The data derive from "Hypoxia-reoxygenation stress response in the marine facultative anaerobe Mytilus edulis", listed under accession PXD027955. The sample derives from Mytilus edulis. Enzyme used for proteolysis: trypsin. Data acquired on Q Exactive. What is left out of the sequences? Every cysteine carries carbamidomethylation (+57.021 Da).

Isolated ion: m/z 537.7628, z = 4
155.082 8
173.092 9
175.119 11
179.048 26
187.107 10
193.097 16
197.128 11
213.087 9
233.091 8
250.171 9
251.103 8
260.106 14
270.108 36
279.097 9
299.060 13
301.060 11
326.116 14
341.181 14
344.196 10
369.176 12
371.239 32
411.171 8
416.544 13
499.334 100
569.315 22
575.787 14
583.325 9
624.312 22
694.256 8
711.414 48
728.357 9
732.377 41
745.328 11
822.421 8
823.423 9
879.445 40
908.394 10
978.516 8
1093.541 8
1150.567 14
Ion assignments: 250.171 [y4^2]; 251.103 [a2]; 279.097 [b2]; 499.334 [y4]; 711.414 [y6]; 908.394 [b7]
Best hit: YDFMHITPPM(ox)STPDPVRK
Confidence in the match: fairly confident, 90%
Molecular formula: C96H146N24O28S2; Monoisotopic mass: 2147.0180 Da; Error: +1.9 ppm; Explained intensity: 27%; Cleavages seen: 4 of 17; Order not fixed by the main ion series: Y1-D2, F3-T7, P8-T12, P13-D14, P15-K18